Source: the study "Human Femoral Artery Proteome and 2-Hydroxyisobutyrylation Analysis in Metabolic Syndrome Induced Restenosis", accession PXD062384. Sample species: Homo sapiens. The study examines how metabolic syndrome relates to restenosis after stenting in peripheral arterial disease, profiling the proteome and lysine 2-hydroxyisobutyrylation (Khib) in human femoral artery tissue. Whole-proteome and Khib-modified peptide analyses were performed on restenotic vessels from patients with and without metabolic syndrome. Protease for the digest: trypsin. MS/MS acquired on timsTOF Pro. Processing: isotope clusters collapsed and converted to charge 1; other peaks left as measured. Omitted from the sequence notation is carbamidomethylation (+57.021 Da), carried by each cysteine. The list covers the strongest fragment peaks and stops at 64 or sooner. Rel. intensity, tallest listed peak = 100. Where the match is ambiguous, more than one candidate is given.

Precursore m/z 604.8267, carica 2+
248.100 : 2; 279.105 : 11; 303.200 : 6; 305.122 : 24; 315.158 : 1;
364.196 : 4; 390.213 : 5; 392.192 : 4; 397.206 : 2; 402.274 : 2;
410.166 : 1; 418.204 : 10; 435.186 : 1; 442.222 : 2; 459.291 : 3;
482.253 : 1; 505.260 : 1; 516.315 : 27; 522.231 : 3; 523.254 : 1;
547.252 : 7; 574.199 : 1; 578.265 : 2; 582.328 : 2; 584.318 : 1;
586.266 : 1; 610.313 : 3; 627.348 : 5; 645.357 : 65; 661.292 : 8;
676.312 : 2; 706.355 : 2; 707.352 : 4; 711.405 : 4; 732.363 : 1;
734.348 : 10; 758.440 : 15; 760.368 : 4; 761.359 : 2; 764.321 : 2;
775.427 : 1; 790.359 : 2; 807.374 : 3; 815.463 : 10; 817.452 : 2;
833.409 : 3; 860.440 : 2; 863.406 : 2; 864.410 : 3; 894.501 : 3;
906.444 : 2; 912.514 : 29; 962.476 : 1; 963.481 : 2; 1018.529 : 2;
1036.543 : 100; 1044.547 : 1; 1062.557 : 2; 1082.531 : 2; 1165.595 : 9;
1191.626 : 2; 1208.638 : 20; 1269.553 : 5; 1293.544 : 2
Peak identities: nothing assigned
Peptide: no peptide assigned
Measured neutral mass: 1207.639 Da